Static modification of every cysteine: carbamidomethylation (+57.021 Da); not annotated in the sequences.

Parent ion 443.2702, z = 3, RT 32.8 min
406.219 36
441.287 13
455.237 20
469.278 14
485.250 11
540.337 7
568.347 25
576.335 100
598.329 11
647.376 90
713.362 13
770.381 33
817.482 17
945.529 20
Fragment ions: y_6 = 576.335, y_7 +A = 647.376, y_9 +GL = 817.482, y_11 +GA = 945.529, b_7 = 568.347
Shortlist:
  VVIAGAGLAGLSTAK | fairly high, 90%
Formula: C59H106N16O18; Precursor error: +1.3 ppm; Explained intensity: 61%; Backbone bonds with an ion: 5 of 14; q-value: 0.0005; Neutral mass: 1326.789 Da; Order not fixed by the main ion series: V1-A4, G5-A6, G10-K15

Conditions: The biological source of the sample is Arabidopsis thaliana. Peptides were generated by digestion with trypsin. Instrument | Q Exactive.